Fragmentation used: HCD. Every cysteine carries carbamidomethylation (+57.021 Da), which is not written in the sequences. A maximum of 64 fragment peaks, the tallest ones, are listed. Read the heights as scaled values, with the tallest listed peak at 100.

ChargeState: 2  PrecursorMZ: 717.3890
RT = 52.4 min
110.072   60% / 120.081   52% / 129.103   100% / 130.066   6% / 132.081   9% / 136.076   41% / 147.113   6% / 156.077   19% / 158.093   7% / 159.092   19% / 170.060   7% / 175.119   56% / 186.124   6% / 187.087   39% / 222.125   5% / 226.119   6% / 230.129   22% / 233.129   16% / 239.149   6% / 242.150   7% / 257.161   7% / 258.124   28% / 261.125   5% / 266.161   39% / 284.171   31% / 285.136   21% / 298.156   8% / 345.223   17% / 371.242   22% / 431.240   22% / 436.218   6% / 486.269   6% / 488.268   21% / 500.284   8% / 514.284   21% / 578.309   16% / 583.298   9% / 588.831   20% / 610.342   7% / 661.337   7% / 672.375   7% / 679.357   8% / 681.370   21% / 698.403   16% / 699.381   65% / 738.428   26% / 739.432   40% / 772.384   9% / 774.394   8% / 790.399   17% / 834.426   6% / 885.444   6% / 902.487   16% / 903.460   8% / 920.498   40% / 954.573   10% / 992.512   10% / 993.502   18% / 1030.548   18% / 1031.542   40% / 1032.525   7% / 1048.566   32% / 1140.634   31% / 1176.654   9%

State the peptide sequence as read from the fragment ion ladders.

Precursor at m/z 717.3890 and 2+, hence neutral mass 1432.763 Da.

From the C-terminus, the y series, with water plus one proton (19.018) as its origin:
y1 147.113: +128.095 = K
y2 284.171: +137.058 = H
y3 431.240: +147.069 = F
y4 578.309: +147.069 = F
y5 679.357: +101.048 = T
y7 920.498: +241.141 = a mass that would fit L/I + Q
y8 1048.566: +128.068 = Q
y9 1176.654: +128.088 = K
MH+ - last y ion: 257.12 = a mass that would fit A + W, or E + Q

Putting the steps together: [gap 257.12]KQ[gap 241.141]TFFHK. This is not a full sequence.

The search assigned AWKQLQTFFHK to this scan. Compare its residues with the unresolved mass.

257.12 = AW (calculated 257.116)
241.141 = LQ (calculated 241.143)
The whole peptide comes to 1432.762 Da, against 1432.763 measured.

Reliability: 98%
Annotation:
110.072	imm H
120.081	imm F
129.103	y1-H2O
147.113	y1
159.092	imm W
230.129	a2
258.124	b2
266.161	y2-H2O
284.171	y2
431.240	y3
578.309	y4
588.831	y9++
679.357	y5
902.487	y7-H2O
920.498	y7
1030.548	y8-H2O
1048.566	y8
1176.654	y9